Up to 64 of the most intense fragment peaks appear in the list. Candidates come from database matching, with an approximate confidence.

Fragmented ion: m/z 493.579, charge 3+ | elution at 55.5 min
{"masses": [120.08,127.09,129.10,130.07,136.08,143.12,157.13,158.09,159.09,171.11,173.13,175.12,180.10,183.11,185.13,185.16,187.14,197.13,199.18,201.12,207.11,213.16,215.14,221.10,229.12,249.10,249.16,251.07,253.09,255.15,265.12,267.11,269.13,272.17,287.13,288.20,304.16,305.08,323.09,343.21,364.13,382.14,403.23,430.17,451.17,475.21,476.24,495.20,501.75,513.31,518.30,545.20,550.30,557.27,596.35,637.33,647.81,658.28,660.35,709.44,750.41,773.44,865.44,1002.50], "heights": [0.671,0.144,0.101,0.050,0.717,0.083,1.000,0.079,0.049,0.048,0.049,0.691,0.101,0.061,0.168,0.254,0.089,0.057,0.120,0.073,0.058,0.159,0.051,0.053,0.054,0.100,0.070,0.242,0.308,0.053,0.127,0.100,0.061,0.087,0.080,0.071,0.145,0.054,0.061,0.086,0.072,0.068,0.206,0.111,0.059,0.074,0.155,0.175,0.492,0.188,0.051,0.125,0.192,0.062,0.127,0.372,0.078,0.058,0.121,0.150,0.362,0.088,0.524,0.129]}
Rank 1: ALYEHDLSFVER 99%
Chemical formula: C67H99N17O21
Monoisotopic mass: 1477.7201 Da
Share of listed intensity explained: 66%
Bonds covered: 9 of 11
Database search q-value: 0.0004
Precursor neutral mass: 1477.715 Da
Peak identities:
immonium F 120.08
immonium Y 136.08
a2 157.13
y1-NH3 158.09
int LS-CO 173.13
y1 175.12
int LS-H2O 183.11
b2 185.13
int LS 201.12
int DL 229.12
int EH-H2O 249.10
int HD 253.09
int EH 267.11
y2-NH3 287.13
y2 304.16
int EHD-H2O 364.13
int EHD 382.14
y3 403.23
int YEH 430.17
y8++ 501.75
int YEHD 545.20
y4 550.30
y9-H2O++ 557.27
y5 637.33
y10++ 647.81
y6 750.41
y7 865.44
y8 1002.50

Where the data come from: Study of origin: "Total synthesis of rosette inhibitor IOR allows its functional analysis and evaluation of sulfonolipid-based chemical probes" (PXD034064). Proteins were proteolysed with trypsin.